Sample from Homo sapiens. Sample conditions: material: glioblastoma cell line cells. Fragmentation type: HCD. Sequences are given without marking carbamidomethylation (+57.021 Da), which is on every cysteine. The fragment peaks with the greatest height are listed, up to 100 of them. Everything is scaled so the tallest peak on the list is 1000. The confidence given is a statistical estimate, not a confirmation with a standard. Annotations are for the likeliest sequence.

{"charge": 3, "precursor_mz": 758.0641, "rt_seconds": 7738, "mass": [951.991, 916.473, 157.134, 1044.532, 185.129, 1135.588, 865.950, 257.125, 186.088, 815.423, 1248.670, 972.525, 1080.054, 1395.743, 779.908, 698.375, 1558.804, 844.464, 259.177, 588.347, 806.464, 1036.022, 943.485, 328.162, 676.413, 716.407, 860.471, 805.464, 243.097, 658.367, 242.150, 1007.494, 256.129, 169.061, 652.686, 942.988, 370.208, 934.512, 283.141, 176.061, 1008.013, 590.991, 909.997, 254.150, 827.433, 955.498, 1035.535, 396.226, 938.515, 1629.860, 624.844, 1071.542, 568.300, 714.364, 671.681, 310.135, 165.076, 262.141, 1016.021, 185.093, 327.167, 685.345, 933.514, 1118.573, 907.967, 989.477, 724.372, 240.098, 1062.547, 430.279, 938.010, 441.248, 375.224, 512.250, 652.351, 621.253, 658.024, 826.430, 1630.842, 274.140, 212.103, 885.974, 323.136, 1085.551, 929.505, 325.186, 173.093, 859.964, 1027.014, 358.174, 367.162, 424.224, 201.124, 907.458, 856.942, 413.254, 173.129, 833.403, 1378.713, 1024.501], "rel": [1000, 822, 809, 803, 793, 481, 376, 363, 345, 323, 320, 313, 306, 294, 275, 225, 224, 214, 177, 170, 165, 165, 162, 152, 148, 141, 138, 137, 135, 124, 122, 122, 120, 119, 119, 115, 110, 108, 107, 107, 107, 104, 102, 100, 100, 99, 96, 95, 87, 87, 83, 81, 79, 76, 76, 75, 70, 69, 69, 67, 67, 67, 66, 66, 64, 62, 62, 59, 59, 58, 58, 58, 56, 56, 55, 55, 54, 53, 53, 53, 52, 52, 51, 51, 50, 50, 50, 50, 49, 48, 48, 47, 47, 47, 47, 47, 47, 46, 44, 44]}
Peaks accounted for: 262.141 y2; 375.224 y3; 588.347 y5; 716.407 y6; 844.464 y7; 972.525 y8; 1135.588 y9; 568.300 y9 2+; 1248.670 y10; 624.844 y10 2+; 1395.743 y11; 698.375 y11 2+; 1558.804 y12; 779.908 y12 2+; 1629.860 y13; 815.423 y13 2+; 865.950 y14 2+; 916.473 y15 2+; 951.991 y16 2+; 1016.021 y17 2+; 1044.532 y18 2+; 1080.054 y19 2+; 185.129 b2; 242.150 b3; 370.208 b4; 441.248 b5; 1024.501 b10; 827.433 y7-NH3; 955.498 y8-NH3; 1118.573 y9-NH3; 1378.713 y11-NH3; 856.942 y14-H2O 2+; 907.458 y15-H2O 2+; 907.967 y15-NH3 2+; 942.988 y16-H2O 2+; 943.485 y16-NH3 2+; 1035.535 y18-H2O 2+; 1036.022 y18-NH3 2+; 1071.542 y19-NH3 2+; 424.224 b5-NH3; 1007.494 b10-NH3; 157.134 a2; 413.254 a5; 173.093 internal AT; 186.088 internal GQ; 256.129 internal ATT-H2O; 257.125 internal QQ; 274.140 internal ATT; 328.162 internal AGQA; 358.174 internal GQAT
Sequence: LAGQATTAYFLYQQQGRLDK
Probability correct: 99%
Mass error: +2.5 ppm
Share of listed intensity explained: 73%
From protein: HLA class II histocompatibility antigen gamma chain (CD74, P04233)
Position in protein: 61-80